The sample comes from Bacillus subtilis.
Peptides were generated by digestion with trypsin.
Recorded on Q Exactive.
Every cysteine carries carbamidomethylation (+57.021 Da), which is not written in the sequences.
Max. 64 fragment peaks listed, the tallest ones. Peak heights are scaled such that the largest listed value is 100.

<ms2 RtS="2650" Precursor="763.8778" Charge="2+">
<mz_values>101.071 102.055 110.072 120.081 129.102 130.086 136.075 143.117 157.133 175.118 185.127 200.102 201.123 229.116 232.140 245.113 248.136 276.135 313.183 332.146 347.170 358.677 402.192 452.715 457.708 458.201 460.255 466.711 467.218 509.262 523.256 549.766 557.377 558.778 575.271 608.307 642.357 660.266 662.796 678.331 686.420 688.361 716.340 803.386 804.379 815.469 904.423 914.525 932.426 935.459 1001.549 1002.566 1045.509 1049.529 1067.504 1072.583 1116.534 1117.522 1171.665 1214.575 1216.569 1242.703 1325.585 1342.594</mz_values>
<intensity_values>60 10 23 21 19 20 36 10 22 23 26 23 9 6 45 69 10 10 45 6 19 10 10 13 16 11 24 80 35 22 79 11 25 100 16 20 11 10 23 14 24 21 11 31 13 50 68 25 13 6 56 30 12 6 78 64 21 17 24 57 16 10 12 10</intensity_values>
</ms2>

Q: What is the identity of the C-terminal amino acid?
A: Arginine (R)

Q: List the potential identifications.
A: IAQFYTDLN(+0.98)IDGR
How sure: 95%

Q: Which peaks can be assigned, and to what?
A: immonium Q = 101.07, immonium F = 120.08, immonium Y = 136.08, a2 = 157.13, y1 = 175.12, b2 = 185.13, y2 = 232.14, b3 = 313.18, y3 = 347.17, y7++ = 402.19, y8++ = 452.72, b4 = 460.26, y5 = 575.27, y6 = 688.36, y7 = 803.39, y8 = 904.42, b8-NH3 = 935.46, b9 = 1067.50, y10 = 1214.58, y11-NH3 = 1325.59

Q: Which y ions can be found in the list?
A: y1, y2, y3, y5, y6, y7, y8 and y10.